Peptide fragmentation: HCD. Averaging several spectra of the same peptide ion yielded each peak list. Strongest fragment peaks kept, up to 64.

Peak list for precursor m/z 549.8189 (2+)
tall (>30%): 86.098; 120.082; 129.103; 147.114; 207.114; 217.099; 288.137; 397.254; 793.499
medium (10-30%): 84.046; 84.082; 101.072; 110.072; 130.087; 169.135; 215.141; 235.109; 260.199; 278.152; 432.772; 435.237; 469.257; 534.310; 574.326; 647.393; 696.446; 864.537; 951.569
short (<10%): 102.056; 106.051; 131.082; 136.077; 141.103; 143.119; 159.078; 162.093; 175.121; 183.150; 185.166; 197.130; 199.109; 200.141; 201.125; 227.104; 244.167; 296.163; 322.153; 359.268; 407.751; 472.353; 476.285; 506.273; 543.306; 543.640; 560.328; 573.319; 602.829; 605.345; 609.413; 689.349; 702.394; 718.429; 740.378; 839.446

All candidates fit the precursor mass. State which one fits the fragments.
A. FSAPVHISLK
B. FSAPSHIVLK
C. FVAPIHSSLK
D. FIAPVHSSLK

The answer is FSAPSHIVLK, option B. Number of matched b and y ions: 11 for A, 15 for B, 5 for C and 5 for D.

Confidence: 0.99
Fragment matches:
  84.082 imm K-17
  86.098 imm L/I
  110.072 imm H
  120.082 imm F
  129.103 y1-18
  130.087 y1-17
  131.082 internal-SA-28
  147.114 y1
  159.078 internal-SA
  207.114 a2
  217.099 b2-18
  235.109 b2
  260.199 y2
  278.152 a3
  288.137 b3-18
  322.153 internal-PSH
  359.268 y3
  397.254 y7^2
  432.772 y8^2
  435.237 internal-PSHI
  472.353 y4
  476.285 y9^2
  534.310 internal-PSHIV
  609.413 y5
  647.393 internal-PSHIVL
  696.446 y6
  740.378 b7
  793.499 y7
  839.446 b8
  864.537 y8
  951.569 y9